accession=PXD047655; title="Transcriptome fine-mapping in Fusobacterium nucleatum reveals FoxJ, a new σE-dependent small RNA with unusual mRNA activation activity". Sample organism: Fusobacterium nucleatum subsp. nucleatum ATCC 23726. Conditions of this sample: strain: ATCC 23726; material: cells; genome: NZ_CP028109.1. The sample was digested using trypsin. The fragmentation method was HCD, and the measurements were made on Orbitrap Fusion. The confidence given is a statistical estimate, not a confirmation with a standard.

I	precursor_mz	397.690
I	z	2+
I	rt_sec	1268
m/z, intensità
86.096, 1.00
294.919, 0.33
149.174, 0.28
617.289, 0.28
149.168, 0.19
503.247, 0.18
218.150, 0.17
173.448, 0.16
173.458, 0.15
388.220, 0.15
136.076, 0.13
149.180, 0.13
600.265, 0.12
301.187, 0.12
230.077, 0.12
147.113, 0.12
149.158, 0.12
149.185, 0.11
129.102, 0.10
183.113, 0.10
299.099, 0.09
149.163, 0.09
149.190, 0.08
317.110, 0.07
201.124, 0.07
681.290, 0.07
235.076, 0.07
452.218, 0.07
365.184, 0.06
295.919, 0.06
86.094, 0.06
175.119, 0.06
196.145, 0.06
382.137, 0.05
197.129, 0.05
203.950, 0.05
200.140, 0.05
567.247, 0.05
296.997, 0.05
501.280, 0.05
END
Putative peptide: INDSM[+15.9949]AK
Probability: 0.99
Formula: C31H55N9O13S; Monoisotopic mass: 793.3640 Da; Bond coverage: 6 of 6; Organism: Fusobacterium nucleatum; Precursor neutral mass: 793.365 Da
Fragment annotation: 147.113 is y1, 218.150 is y2, 365.184 is y3, 452.218 is y4, 567.247 is y5, 681.290 is y6, 129.102 is y1-H2O, 201.124 is y2-NH3, 301.187 is y3-CH4SO, 388.220 is y4-CH4SO, 503.247 is y5-CH4SO, 617.289 is y6-CH4SO, 200.140 is a2, 299.099 is NDS-H2O internal, 317.110 is NDS internal, 86.096 is Imm-L/I